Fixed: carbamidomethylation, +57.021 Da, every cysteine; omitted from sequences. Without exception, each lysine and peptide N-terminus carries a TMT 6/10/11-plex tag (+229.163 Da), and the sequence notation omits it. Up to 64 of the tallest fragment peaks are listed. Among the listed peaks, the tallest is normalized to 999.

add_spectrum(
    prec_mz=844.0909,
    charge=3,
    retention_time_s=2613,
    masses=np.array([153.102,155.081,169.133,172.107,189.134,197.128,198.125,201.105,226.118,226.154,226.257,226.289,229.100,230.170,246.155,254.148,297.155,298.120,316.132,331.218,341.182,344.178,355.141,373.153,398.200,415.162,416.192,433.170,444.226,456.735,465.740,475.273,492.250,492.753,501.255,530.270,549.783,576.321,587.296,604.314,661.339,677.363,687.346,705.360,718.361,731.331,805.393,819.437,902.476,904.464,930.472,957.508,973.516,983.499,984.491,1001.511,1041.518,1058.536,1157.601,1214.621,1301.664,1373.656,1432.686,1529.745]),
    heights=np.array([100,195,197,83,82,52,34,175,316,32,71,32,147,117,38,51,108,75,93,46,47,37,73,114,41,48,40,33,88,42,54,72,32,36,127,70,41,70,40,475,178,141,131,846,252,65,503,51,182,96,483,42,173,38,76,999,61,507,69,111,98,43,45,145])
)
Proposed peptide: TGSETPQAPMSGVGPVSGGPGGFGR[Methyl] 0.90
Elemental formula: C105[13C]4H173N30[15N]O36S; Calculated mass: 2529.2485 Da; Precursor error: +0.9 ppm; Intensity explained: 91%; Source protein: Paraspeckle component 1 (PSPC1, Q8WXF1); Residues: 483-507; Organism: Homo sapiens; Order not shown by the fragments: G2-S3, P6-Q7, G19-F23
Assignments: 189.134 -> y1; 246.155 -> y2; 661.339 -> y7; 718.361 -> y8; 805.393 -> y9; 904.464 -> y10; 501.255 -> y11++; 1058.536 -> y12; 1157.601 -> y13; 1214.621 -> y14; 1301.664 -> y15; 1432.686 -> y16; 331.218 -> b1; 475.273 -> b3; 604.314 -> b4; 705.360 -> b5; 930.472 -> b7; 1001.511 -> b8; 1373.656 -> b12; 1529.745 -> b14; 172.107 -> y1-NH3; 587.296 -> y6-NH3; 444.226 -> y10-NH3++; 492.250 -> y11-H2O++; 492.753 -> y11-NH3++; 1041.518 -> y12-NH3; 687.346 -> b5-H2O; 983.499 -> b8-H2O; 984.491 -> b8-NH3; 576.321 -> a4; 677.363 -> a5; 902.476 -> a7; 973.516 -> a8; 155.081 -> GP internal; 169.133 -> PV-CO internal; 197.128 -> PV internal; 198.125 -> PQ-CO internal; 201.105 -> PM-CO internal; 226.118 -> PQ internal; 229.100 -> PM internal; 254.148 -> VGP internal; 297.155 -> PQA internal; 298.120 -> PMS-H2O internal; 316.132 -> PMS internal; 341.182 -> GPVS internal; 373.153 -> PMSG internal; 398.200 -> TPQA internal; 416.192 -> PGGFG internal; 230.170 -> intact tag

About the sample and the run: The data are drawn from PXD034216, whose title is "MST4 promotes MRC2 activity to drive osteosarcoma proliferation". The sample comes from Homo sapiens. The sample: strain: SaOS-2; material: osteosarcoma cells; tmt mix: MST4 overexpression and empty vector control, three replicates each. The digestion used trypsin. Spectra were recorded on Orbitrap Fusion using HCD fragmentation.